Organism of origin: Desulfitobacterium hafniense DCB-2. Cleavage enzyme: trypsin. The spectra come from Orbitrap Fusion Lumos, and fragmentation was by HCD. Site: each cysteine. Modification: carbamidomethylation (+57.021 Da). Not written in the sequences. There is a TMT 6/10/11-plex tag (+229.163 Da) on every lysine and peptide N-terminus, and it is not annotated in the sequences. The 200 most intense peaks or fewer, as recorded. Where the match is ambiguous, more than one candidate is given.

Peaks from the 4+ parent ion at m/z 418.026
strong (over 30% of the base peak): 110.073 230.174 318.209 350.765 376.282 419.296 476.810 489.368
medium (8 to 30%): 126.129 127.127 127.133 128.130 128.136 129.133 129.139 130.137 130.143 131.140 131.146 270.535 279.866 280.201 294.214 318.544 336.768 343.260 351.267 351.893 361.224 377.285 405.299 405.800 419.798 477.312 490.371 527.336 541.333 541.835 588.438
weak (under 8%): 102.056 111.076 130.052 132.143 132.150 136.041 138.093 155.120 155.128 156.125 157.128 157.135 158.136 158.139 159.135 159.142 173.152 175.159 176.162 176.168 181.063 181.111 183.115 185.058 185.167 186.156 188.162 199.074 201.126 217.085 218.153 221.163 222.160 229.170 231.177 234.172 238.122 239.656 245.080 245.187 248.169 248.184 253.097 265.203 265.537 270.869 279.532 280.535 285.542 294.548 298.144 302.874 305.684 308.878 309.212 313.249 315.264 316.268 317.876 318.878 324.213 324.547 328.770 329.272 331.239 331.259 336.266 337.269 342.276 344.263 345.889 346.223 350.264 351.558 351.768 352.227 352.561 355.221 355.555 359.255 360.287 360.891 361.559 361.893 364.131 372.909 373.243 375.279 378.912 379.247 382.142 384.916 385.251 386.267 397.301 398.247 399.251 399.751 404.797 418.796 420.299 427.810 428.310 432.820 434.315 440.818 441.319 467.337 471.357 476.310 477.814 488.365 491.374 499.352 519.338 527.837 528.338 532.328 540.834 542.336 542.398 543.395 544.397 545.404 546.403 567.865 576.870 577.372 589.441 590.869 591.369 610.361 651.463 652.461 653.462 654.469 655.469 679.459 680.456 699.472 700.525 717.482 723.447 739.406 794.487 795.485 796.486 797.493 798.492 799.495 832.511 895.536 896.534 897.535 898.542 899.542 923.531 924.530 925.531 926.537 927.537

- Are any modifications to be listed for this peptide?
  Nope.

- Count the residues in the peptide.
  8 residues.

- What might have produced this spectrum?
  * IKHDEVLK (99%)

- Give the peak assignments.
  102.056 (imm E), 110.073 (imm H), 111.076 (imm H isotope), 126.129 (reporter ion), 127.127 (reporter ion), 127.133 (reporter ion), 128.130 (reporter ion), 128.136 (reporter ion), 129.133 (reporter ion), 129.139 (reporter ion), 130.137 (reporter ion), 130.143 (reporter ion), 131.140 (reporter ion), 131.146 (reporter ion), 132.143 (reporter ion isotope), 132.150 (reporter ion isotope), 217.085 (int(DE-CO)), 230.174 (intact tag), 231.177 (intact tag isotope), 245.080 (int(DE)), 245.187 (y2++), 253.097 (int(HD)), 279.866 (b3+++), 280.201 (b3+++ isotope), 280.535 (b3+++ 2nd isotope), 315.264 (a1), 316.268 (a1 isotope), 318.209 (b4+++), 318.544 (b4+++ isotope), 318.878 (b4+++ 2nd isotope), 343.260 (b1), 344.263 (b1 isotope), 350.765 (b2++), 351.267 (b2++ isotope), 351.768 (b2++ 2nd isotope), 359.255 (y1-NH3), 361.224 (b5+++), 361.559 (b5+++ isotope), 361.893 (b5+++ 2nd isotope), 364.131 (int(HDE-H2O)), 376.282 (y1), 377.285 (y1 isotope), 382.142 (int(HDE)), 471.357 (y2-H2O), 476.810 (b4++), 477.312 (b4++ isotope), 477.814 (b4++ 2nd isotope), 489.368 (y2), 490.371 (y2 isotope), 491.374 (y2 2nd isotope), 532.328 (b5-H2O++), 541.333 (b5++), 541.835 (b5++ isotope), 542.336 (b5++ 2nd isotope), 588.438 (y3), 589.441 (y3 isotope), 590.869 (b6++), 591.369 (b6++ isotope), 610.361 (int(KHD)), 699.472 (y4-H2O), 700.525 (b2), 717.482 (y4), 739.406 (int(KHDE)), 832.511 (y5)

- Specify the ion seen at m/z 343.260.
  Assignment for m/z 343.260: b1, i.e. the first residue (I), charge 1+.

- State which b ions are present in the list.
  b1, b2, b3, b4, b5 and b6.